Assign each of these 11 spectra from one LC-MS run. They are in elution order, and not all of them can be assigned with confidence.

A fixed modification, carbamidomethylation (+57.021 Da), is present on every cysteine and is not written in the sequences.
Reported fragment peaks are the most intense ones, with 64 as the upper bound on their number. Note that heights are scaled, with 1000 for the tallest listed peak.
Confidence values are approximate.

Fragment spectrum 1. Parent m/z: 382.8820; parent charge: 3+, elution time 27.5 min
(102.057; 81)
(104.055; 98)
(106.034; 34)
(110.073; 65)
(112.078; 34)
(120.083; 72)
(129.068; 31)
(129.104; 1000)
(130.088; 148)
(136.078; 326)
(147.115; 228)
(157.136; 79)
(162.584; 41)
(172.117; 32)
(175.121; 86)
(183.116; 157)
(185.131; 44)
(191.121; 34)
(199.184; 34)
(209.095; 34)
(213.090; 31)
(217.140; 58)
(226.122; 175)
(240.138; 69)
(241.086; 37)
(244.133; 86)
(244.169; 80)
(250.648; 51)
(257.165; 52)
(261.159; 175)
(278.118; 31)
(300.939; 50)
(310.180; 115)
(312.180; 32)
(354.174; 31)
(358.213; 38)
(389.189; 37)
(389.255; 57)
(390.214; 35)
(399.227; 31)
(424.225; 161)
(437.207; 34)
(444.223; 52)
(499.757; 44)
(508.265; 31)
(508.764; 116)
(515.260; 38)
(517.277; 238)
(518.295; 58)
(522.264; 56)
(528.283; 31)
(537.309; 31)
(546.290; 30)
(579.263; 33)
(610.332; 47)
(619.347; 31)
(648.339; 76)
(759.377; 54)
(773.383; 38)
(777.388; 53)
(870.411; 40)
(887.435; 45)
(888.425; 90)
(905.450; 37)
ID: IKQEE[Dehydrated]LYNK
Estimated probability: 70%
Other possibilities: IKQE[Dehydrated]ELYNK (prob. 15%)
Peak identities, taking the likeliest candidate: 102.057 -> immonium E; 129.104 -> y1-H2O; 130.088 -> y1-NH3; 136.078 -> immonium Y; 147.115 -> y1; 244.133 -> y2-NH3; 261.159 -> y2; 424.225 -> y3; 444.223 -> y7-H2O 2+; 508.764 -> y8-NH3 2+; 517.277 -> y8 2+; 537.309 -> y4; 610.332 -> b5; 648.339 -> y5; 759.377 -> y6-H2O; 777.388 -> y6; 887.435 -> y7-H2O; 888.425 -> y7-NH3; 905.450 -> y7

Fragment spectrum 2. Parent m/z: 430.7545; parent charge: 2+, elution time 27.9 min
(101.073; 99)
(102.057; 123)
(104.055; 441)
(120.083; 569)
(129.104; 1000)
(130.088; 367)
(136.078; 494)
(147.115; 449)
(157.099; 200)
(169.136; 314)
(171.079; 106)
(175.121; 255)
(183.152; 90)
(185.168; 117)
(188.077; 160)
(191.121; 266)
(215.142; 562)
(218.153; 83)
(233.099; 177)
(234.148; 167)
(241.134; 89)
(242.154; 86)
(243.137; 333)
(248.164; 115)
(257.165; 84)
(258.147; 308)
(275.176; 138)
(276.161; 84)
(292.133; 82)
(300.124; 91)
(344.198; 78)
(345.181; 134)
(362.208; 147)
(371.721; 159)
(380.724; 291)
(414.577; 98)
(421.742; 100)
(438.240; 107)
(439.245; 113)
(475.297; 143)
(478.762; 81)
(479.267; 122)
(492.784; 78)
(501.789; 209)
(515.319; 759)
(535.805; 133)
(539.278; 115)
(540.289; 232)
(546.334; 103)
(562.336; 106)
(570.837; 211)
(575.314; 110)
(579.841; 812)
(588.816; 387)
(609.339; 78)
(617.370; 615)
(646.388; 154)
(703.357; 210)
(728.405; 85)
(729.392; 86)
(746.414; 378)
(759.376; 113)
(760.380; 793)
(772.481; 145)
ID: IEAAIQSK as its M+1 isotope
Estimated probability: 99%
Modifications: none
Peak identities: 101.073 -> immonium Q; 102.057 -> immonium E; 129.104 -> y1-H2O; 130.088 -> y1-NH3; 147.115 -> y1; 215.142 -> a2; 234.148 -> y2; 243.137 -> b2; 344.198 -> y3-H2O; 345.181 -> y3-NH3; 362.208 -> y3; 421.742 -> parent-NH3 2+; 475.297 -> y4; 546.334 -> y5; 617.370 -> y6; 728.405 -> y7-H2O; 729.392 -> y7-NH3; 746.414 -> y7

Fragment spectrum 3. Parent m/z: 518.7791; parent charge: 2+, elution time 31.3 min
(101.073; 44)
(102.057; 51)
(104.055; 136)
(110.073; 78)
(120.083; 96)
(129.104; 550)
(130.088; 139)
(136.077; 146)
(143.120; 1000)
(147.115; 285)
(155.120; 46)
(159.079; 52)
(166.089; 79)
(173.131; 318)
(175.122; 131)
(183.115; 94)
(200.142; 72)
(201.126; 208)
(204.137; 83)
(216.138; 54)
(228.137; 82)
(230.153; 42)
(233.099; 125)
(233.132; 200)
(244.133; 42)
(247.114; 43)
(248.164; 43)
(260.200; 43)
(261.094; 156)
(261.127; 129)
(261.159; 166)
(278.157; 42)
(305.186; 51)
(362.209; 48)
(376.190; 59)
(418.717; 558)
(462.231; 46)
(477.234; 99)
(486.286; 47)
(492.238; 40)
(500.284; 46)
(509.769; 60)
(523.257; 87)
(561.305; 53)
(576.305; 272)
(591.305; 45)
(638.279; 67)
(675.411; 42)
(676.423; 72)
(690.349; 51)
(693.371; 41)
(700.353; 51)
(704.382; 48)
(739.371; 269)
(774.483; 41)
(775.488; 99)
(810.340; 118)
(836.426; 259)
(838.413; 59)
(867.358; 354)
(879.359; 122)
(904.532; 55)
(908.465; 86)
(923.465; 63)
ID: ISPYVN[Deamidated]NTK
Estimated probability: 90%
Other possibilities: ISPYVNN[Deamidated]TK (prob. 10%)
Modifications: deamidation on N6
Peak identities, taking the likeliest candidate: 129.104 -> y1-H2O; 130.088 -> y1-NH3; 136.077 -> immonium Y; 147.115 -> y1; 173.131 -> a2; 183.115 -> b2-H2O; 201.126 -> b2; 230.153 -> y2-H2O; 248.164 -> y2; 362.209 -> y3; 418.717 -> y7 2+; 462.231 -> y8 2+; 477.234 -> y4; 509.769 -> parent-H2O 2+; 576.305 -> y5; 739.371 -> y6; 836.426 -> y7; 923.465 -> y8

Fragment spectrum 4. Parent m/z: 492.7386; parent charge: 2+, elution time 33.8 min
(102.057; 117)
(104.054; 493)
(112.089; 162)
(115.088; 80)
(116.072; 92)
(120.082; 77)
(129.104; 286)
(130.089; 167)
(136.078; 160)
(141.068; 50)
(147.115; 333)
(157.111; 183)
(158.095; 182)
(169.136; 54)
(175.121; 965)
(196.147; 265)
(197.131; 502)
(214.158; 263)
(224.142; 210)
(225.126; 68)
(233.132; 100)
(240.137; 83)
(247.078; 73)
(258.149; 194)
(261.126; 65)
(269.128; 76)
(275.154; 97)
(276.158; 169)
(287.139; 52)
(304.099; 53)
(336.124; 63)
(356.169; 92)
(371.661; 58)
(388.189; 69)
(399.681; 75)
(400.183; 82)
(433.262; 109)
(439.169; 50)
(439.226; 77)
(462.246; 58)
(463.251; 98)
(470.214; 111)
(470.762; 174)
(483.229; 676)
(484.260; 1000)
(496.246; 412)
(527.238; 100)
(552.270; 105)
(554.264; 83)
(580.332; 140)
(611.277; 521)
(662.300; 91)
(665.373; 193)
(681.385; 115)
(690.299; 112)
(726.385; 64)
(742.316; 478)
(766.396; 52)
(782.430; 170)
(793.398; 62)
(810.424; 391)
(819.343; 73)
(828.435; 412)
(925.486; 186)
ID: QLMDGYEK as its M+1 isotope
Estimated probability: 99%
Modifications: none
Peak identities: 102.057 -> immonium E; 104.054 -> immonium M; 129.104 -> y1-H2O; 130.089 -> y1-NH3; 136.078 -> immonium Y; 147.115 -> y1; 214.158 -> a2; 224.142 -> b2-H2O; 225.126 -> b2-NH3; 258.149 -> y2-H2O; 276.158 -> y2; 304.099 -> internal-MDG; 336.124 -> internal-DGY; 356.169 -> b3-NH3; 371.661 -> y6 2+; 439.226 -> y3; 470.214 -> b4-H2O; 483.229 -> parent-H2O 2+; 496.246 -> y4; 527.238 -> b5-H2O; 611.277 -> y5; 690.299 -> b6-H2O; 742.316 -> y6; 819.343 -> b7-H2O

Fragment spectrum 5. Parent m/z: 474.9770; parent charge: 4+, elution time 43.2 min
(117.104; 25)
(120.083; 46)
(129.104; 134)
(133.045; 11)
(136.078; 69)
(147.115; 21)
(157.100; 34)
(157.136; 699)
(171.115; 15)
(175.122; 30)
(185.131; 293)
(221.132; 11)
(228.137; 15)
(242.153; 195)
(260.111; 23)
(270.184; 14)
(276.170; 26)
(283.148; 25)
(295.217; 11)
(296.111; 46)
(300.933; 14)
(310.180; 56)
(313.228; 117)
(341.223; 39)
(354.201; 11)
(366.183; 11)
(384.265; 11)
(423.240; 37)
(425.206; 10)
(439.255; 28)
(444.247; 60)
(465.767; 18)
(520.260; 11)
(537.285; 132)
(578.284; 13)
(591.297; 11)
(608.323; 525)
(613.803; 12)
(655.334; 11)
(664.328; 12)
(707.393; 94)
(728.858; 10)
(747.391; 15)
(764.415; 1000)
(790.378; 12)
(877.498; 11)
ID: VCYFTAN[Deamidated]HIDHIDYK
Estimated probability: 85%
Modifications: deamidation on N7
Peak identities: 120.083 -> immonium F; 129.104 -> y1-H2O; 133.045 -> immonium C(cam); 136.078 -> immonium Y; 147.115 -> y1; 260.111 -> b2; 310.180 -> y2; 425.206 -> y3; 578.284 -> y9 2+; 613.803 -> y10 2+; 664.328 -> y11 2+; 728.858 -> y12-H2O 2+; 790.378 -> y6

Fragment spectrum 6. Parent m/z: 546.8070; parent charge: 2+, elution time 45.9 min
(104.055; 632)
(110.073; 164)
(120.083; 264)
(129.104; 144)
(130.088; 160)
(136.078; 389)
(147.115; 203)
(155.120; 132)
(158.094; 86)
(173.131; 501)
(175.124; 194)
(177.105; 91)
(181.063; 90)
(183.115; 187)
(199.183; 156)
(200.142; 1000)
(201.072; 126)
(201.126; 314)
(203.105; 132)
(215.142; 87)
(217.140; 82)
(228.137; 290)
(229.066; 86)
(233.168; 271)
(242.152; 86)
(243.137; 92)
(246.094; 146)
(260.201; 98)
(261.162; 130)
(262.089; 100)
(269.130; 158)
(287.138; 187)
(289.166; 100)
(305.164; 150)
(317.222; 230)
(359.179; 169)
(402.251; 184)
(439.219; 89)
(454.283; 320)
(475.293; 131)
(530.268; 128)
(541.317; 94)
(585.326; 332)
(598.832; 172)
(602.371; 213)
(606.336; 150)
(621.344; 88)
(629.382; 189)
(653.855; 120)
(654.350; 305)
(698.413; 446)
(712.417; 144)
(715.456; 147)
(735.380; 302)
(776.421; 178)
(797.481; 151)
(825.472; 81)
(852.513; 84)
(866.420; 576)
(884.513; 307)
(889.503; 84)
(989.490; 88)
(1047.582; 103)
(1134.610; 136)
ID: TTIM[Oxidation]NLLNR as its M+1 isotope
Estimated probability: 85%
Modifications: oxidation on M4
Peak identities: 104.055 -> immonium M; 158.094 -> y1-NH3; 175.124 -> y1; 203.105 -> b2; 289.166 -> y2; 402.251 -> y3; 629.382 -> y5; 712.417 -> y6-CH4SO; 776.421 -> y6; 889.503 -> y7

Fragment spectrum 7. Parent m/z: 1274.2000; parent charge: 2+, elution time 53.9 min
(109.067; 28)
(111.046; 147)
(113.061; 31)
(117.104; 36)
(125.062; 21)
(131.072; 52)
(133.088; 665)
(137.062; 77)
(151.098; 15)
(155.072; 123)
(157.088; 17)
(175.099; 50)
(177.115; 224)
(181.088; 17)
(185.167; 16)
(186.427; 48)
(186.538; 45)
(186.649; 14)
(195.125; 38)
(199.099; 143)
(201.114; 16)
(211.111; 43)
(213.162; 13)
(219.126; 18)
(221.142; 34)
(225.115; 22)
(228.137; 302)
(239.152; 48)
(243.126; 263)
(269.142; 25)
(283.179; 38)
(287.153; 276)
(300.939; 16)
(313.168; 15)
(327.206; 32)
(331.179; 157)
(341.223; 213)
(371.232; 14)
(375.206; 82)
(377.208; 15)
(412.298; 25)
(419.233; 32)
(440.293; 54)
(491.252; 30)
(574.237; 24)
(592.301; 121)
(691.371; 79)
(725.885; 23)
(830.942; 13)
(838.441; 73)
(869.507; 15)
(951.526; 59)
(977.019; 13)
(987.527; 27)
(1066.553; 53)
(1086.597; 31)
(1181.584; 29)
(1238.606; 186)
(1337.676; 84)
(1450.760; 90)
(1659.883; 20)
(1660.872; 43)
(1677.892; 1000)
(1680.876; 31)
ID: LTEVLGEKVQLVGDDLFVTNTEK
Estimated probability: 99%
Modifications: none
Peak identities: 341.223 -> internal-VQL; 377.208 -> y3; 440.293 -> internal-VQLV; 491.252 -> y4; 592.301 -> y5; 691.371 -> y6; 725.885 -> y13 2+; 830.942 -> y15-NH3 2+; 838.441 -> y7; 951.526 -> y8; 987.527 -> y18-H2O 2+; 1066.553 -> y9; 1181.584 -> y10; 1238.606 -> y11; 1337.676 -> y12; 1450.760 -> y13; 1659.883 -> y15-H2O; 1660.872 -> y15-NH3; 1677.892 -> y15

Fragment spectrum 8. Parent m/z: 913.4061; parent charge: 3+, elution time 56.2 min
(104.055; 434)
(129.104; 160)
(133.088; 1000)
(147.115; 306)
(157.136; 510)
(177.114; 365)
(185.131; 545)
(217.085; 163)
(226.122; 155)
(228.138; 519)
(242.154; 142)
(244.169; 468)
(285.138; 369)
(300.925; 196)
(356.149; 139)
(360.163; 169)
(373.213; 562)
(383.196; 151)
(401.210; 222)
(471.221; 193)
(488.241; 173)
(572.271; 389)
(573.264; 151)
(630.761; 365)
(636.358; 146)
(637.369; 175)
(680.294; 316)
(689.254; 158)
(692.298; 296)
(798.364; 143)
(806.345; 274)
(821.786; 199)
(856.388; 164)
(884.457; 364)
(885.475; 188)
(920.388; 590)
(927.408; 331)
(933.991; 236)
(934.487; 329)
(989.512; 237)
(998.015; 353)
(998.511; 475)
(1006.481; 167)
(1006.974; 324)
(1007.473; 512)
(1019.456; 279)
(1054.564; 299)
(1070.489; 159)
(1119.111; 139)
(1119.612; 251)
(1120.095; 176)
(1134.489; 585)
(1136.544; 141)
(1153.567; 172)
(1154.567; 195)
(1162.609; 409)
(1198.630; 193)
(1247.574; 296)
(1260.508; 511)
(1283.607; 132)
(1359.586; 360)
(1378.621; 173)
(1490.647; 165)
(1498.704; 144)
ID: FHWTPEEMSDVMLDVNNGM[Oxidation]DPEK as its M+1 isotope
Estimated probability: 99%
Modifications: oxidation on M19
Peak identities: 104.055 -> immonium M; 129.104 -> y1-H2O; 147.115 -> y1; 285.138 -> b2; 356.149 -> internal-PEE; 360.163 -> internal-MLD; 373.213 -> y3; 471.221 -> b3; 488.241 -> y4; 572.271 -> b4; 630.761 -> b10 2+; 680.294 -> b11 2+; 689.254 -> internal-PEEMSD; 692.298 -> y6; 798.364 -> b6; 806.345 -> y7; 856.388 -> y8-CH4SO; 920.388 -> y8; 927.408 -> b7; 1019.456 -> y9; 1070.489 -> y10-CH4SO; 1134.489 -> y10; 1247.574 -> y11; 1260.508 -> b10; 1359.586 -> b11; 1378.621 -> y12

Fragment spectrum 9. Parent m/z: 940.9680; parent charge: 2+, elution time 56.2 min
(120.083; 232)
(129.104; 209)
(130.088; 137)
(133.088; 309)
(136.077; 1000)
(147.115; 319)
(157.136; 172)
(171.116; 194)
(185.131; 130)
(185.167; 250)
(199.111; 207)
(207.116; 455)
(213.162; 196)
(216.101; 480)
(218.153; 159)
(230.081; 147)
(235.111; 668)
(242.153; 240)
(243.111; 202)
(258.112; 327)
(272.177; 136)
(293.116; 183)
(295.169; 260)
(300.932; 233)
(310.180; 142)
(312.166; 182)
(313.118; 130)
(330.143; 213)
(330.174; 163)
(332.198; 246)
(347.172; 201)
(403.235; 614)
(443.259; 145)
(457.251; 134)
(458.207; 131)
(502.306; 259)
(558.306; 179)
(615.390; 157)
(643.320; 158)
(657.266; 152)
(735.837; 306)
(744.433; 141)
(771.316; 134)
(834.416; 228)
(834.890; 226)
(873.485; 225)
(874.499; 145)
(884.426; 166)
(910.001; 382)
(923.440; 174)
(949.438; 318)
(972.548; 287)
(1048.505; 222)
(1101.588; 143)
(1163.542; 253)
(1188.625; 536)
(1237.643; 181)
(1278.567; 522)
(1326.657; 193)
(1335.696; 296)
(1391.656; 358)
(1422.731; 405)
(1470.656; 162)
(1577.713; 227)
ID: TNNQSFSEVEELVANAK as its M+1 isotope
Estimated probability: 99%
Modifications: none
Peak identities: 120.083 -> immonium F; 129.104 -> y1-H2O; 130.088 -> y1-NH3; 147.115 -> y1; 216.101 -> b2; 218.153 -> y2; 313.118 -> b3-NH3; 330.143 -> b3; 332.198 -> y3; 403.235 -> y4; 458.207 -> b4; 502.306 -> y5; 615.390 -> y6; 744.433 -> y7; 873.485 -> y8; 972.548 -> y9; 1101.588 -> y10; 1188.625 -> y11; 1335.696 -> y12; 1422.731 -> y13

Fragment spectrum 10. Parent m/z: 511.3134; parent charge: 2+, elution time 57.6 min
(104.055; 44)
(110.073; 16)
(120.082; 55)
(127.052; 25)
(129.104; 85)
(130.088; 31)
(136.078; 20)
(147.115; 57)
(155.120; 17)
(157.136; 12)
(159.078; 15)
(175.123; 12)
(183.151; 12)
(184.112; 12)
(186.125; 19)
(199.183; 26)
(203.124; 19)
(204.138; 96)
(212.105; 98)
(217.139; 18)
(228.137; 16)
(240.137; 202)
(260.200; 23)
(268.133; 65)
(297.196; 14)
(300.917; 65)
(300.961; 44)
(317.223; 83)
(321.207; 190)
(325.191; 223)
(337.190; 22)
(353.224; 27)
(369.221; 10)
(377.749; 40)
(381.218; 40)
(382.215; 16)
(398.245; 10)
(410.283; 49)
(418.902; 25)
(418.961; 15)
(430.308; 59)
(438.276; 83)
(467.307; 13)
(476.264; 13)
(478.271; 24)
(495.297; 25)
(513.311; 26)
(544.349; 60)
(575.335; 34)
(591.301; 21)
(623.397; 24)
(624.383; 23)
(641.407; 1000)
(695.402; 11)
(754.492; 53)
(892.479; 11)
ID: D[Dehydrated]GLLPNLLGK
Estimated probability: 85%
Modifications: dehydration on D1
Peak identities: 127.052 -> a2; 129.104 -> y1-H2O; 130.088 -> y1-NH3; 147.115 -> y1; 184.112 -> internal-PN-CO; 186.125 -> y2-H2O; 204.138 -> y2; 212.105 -> internal-PN; 228.137 -> internal-NL; 240.137 -> a3; 268.133 -> b3; 317.223 -> y3; 321.207 -> y6 2+; 325.191 -> internal-LPN; 353.224 -> a4; 377.749 -> y7 2+; 381.218 -> b4; 398.245 -> internal-NLLG; 430.308 -> y4; 438.276 -> internal-LLPN; 478.271 -> b5; 495.297 -> internal-PNLLG; 544.349 -> y5; 624.383 -> y6-NH3; 641.407 -> y6; 754.492 -> y7

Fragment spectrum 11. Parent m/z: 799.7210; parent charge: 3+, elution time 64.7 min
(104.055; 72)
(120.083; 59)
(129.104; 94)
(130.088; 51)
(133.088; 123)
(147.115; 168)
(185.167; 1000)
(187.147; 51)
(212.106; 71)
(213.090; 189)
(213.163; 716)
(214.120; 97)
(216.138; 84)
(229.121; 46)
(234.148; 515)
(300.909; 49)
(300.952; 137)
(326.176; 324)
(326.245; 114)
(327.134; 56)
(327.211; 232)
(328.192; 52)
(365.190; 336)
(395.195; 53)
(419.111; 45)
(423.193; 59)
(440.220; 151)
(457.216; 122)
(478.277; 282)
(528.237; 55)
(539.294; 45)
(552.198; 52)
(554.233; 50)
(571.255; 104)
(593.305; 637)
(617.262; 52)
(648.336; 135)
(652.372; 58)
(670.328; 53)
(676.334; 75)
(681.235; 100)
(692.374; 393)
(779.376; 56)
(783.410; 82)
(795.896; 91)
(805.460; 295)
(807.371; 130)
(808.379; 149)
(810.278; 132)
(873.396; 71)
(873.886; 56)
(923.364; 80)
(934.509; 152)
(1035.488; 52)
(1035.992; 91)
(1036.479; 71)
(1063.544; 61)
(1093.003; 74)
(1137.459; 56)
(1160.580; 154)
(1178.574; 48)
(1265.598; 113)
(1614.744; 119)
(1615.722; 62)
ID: IVNPDLMPDLSDEELVDLMSK with an aluminium ion in place of three protons (+23.958 Da); the site is not settled
Estimated probability: 90%
Peak identities: 104.055 -> immonium M; 129.104 -> y1-H2O; 130.088 -> y1-NH3; 147.115 -> y1; 185.167 -> a2; 212.106 -> internal-NP; 213.090 -> internal-PD; 213.163 -> b2; 214.120 -> internal-VN; 216.138 -> y2-H2O; 229.121 -> internal-DL; 234.148 -> y2; 326.176 -> internal-PDL; 327.134 -> internal-NPD; 327.211 -> b3; 328.192 -> internal-LVD; 365.190 -> y3; 440.220 -> internal-NPDL; 457.216 -> internal-PDLM; 478.277 -> y4; 539.294 -> b5; 552.198 -> internal-PD[Cation:Al]LSD; 593.305 -> y5; 652.372 -> b6; 681.235 -> internal-PD[Cation:Al]LSDE; 692.374 -> y6; 783.410 -> b7; 805.460 -> y7; 873.396 -> y15 2+; 934.509 -> y8; 1035.992 -> y18 2+; 1063.544 -> y9; 1093.003 -> y19 2+; 1160.580 -> y10-H2O; 1178.574 -> y10; 1265.598 -> y11; 1614.744 -> y14

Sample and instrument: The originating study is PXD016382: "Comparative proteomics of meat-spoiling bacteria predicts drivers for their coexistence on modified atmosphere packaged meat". Recorded for this sample: material: bacterial cells; medium: meat simulation medium; time: exponential growth phase. The digestion used trypsin. Precursors were fragmented using HCD; instrument: Q Exactive HF-X.